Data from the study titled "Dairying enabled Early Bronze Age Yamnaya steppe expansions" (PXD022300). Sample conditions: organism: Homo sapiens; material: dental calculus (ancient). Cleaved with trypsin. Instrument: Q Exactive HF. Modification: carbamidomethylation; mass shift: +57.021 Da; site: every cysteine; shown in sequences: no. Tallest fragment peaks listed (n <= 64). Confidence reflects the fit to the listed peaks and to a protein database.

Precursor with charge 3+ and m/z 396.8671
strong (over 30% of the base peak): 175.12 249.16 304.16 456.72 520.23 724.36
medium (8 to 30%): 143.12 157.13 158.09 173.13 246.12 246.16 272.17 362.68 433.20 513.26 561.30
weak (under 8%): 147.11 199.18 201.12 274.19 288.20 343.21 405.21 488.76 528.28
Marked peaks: 158.09 is y1-NH3; 173.13 is internal IS-CO; 175.12 is y1; 201.12 is internal IS; 249.16 is a2; 304.16 is y2; 362.68 is y5++; 433.20 is y3; 456.72 is y7++; 513.26 is y8++; 561.30 is y4; 724.36 is y5
Suggested sequence: YISTYKEER 0.99
PTMs: none | Formula: C53H81N13O18 | Calculated monoisotopic mass: 1187.5823 Da | Precursor mass error: -2.3 ppm | Share of listed intensity explained: 73% | Backbone bonds with an ion: 7 of 8 | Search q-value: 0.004 | Measured neutral mass: 1187.579 Da | Order not shown by the fragments: S3-T4